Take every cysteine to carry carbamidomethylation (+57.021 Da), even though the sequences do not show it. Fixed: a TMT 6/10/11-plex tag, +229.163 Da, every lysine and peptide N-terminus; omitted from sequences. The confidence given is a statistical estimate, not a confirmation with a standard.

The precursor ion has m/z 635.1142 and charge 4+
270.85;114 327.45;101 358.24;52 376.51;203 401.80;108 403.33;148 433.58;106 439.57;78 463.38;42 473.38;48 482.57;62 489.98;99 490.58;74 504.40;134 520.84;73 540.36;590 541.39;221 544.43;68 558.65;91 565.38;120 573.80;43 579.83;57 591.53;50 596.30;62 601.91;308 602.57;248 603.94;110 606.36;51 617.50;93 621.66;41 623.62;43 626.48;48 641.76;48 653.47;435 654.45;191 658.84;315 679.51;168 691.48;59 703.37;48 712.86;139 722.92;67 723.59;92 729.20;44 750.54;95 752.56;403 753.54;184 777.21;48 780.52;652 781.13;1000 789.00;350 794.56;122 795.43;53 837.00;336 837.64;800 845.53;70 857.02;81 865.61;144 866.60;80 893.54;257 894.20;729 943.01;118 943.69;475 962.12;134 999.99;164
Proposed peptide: LNSGEDKIEDILVLHLDR
Estimated probability: 99%
PTMs: only the fixed ones
Theoretical neutral mass: 2536.4266 Da
Error: +0.4 ppm
Cleavages seen: 10 of 17
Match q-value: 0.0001
Precursor neutral mass: 2536.428 Da
Order not fixed by the main ion series: L1-S3, G4-D6, I8-E9, L16-R18
Annotated peaks:
270.85;114 [y4++] 327.45;101 [y5++] 358.24;52 [?] 376.51;203 [?] 401.80;108 [?] 403.33;148 [y3+] 433.58;106 [y7++] 439.57;78 [?] 463.38;42 [?] 473.38;48 [?] 482.57;62 [?] 489.98;99 [y8++] 490.58;74 [?] 504.40;134 [?] 520.84;73 [?] 540.36;590 [y4+] 541.39;221 [y4+ isotope] 544.43;68 [b3+] 558.65;91 [?] 565.38;120 [y12+++] 573.80;43 [?] 579.83;57 [?] 591.53;50 [?] 596.30;62 [?] 601.91;308 [b7++] 602.57;248 [?] 603.94;110 [?] 606.36;51 [?] 617.50;93 [?] 621.66;41 [?] 623.62;43 [?] 626.48;48 [?] 641.76;48 [?] 653.47;435 [y5+] 654.45;191 [y5+ isotope] 658.84;315 [?] 679.51;168 [?] 691.48;59 [?] 703.37;48 [?] 712.86;139 [?] 722.92;67 [b9++] 723.59;92 [?] 729.20;44 [?] 750.54;95 [?] 752.56;403 [y6+] 753.54;184 [y6+ isotope] 777.21;48 [?] 780.52;652 [b10++] 781.13;1000 [?] 789.00;350 [?] 794.56;122 [?] 795.43;53 [?] 837.00;336 [b11++] 837.64;800 [?] 845.53;70 [b6+] 857.02;81 [?] 865.61;144 [y7+] 866.60;80 [y7+ isotope] 893.54;257 [b12++] 894.20;729 [?] 943.01;118 [b13++] 943.69;475 [?] 962.12;134 [?] 999.99;164 [b14++]

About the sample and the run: The sample was obtained from Homo sapiens. Sample details: run type: fraction series; strain: Jurkat; material: cells; health: T-cell acute lymphoblastic leukemia cell line; time: 4 hours; tmt channels: vehicle (DMSO) x3, ALV1 1 µM, ALV2 1 µM; fraction: 12. Digestion protease: trypsin. Which instrument and fragmentation? Orbitrap Fusion Lumos and CID. Fragment tolerance: 0.5 m/z.